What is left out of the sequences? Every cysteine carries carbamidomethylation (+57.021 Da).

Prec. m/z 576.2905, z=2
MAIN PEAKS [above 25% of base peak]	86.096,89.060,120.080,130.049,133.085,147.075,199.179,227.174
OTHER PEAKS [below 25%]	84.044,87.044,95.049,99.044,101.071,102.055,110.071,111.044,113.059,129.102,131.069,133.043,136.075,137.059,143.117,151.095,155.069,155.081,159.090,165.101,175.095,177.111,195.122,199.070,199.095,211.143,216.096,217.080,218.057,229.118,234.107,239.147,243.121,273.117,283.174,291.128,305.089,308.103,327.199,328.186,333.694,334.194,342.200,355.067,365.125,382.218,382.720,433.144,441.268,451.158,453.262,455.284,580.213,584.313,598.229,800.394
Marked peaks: 86.096 imm L/I, 147.075 y1, 199.179 a2, 227.174 b2, 120.080 imm F, 130.049 y1-NH3, 234.107 y2, 328.186 int LDV, 84.044 imm Q-NH3, 451.158 y4, 101.071 imm Q, 308.103 int FC, 305.089 int CGS, 455.284 b4, 133.043 imm C(cam), 291.128 y3, 273.117 y3-H2O, 216.096 y2-H2O, 441.268 int ILDV, 433.144 y4-H2O, 342.200 int ILD, 217.080 y2-NH3, 365.125 int FCG, 218.057 int CG, 229.118 int LD, 598.229 y5, 580.213 y5-H2O
Top candidate: LILDVFCGSQ (near certain, 99%)
Formula: C51H82N12O16S; Error: -2.4 ppm; Taxon: Homo sapiens; Precursor neutral mass: 1150.566 Da; Specificity: one end was not made by the enzyme; Stretches of unproven order: L3-D4

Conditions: Origin (species): Homo sapiens. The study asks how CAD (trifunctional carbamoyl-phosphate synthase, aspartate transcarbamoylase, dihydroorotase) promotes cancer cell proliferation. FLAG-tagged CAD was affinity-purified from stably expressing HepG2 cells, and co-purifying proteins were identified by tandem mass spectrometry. Sample details: strain: HepG2; material: cell lysate; genotype: stable expression of FLAG-tagged CAD; treatment: pull-down with bait FLAG-CAD; extract: anti-FLAG M2 affinity purification, on-bead tryptic digest. Proteins were proteolysed with trypsin. MS/MS on Q Exactive, fragmentation by HCD.